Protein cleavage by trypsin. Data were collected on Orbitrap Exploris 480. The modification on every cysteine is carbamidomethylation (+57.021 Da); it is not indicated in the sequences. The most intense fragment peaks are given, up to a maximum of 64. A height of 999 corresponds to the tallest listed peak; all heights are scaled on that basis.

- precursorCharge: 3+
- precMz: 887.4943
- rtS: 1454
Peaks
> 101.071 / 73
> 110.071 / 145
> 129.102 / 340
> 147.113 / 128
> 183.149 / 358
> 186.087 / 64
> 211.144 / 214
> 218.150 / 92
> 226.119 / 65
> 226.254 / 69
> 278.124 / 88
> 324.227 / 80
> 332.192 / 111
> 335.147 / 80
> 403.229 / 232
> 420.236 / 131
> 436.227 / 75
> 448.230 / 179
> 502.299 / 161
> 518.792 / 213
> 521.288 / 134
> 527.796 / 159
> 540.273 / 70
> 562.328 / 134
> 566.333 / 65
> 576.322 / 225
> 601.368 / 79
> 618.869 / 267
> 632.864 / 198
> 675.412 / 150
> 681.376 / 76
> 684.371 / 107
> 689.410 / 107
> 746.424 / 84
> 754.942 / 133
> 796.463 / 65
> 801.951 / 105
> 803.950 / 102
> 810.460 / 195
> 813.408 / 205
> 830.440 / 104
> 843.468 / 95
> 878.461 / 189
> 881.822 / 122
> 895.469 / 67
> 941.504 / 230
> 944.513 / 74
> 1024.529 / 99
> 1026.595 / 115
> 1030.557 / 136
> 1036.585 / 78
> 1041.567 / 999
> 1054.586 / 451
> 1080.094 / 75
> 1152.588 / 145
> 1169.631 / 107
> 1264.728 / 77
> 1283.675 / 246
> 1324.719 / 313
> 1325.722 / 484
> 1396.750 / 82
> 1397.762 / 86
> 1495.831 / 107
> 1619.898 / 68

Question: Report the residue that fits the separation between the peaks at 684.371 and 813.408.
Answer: A gap of 129.037 fits glutamate (E), residue mass 129.043.

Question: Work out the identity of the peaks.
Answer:
mz,ion
147.113,y1 +K
218.150,y2 +A
332.192,y3 +N
403.229,y4 +A
502.299,y5 +V
601.368,y6 +V
843.468,y8 +NQ
944.513,y9 +T
1041.567,y10 +P
521.288,y10 2+
1169.631,y11 +Q
1283.675,y12 +N
1396.750,y13 +L
803.950,y15 2+ +PI
684.371,b6
813.408,b7 +E
941.504,b8 +K
1054.586,b9 +L
527.796,b9 2+
576.322,b10 2+ +P
1264.728,b11 +I
632.864,b11 2+
689.410,b12 2+ +L
746.424,b13 2+ +N
1619.898,b14 +Q
810.460,b14 2+
1030.557,b18 2+
1080.094,b19 2+ +V
129.102,y1-H2O
1024.529,y10-NH3
1152.588,y11-NH3
1036.585,b9-H2O
518.792,b9-H2O 2+
801.951,b14-NH3 2+
1026.595,a9
881.822,p-NH3 3+
183.149,internal LP-CO
186.087,internal AN
211.144,internal LP
226.119,internal QP
324.227,internal LPI
540.273,internal PTNQV
566.333,internal PILNQ
101.071,imm(Q)
1397.762,y13 iso1

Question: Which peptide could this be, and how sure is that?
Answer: {"GLDRIEEKLPILNQPTNQVVANAK": "99%"}

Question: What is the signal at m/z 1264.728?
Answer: m/z 1264.728 is labelled b11, which refers to the first 11 residues (GLDRIEEKLPI), charge 1+.

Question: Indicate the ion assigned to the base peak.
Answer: m/z 1041.567 is labelled y10, which refers to the last 10 residues (PTNQVVANAK), charge 1+.

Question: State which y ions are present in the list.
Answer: y1, y2, y3, y4, y5, y6, y8, y9, y10, y11, y12, y13 and y15.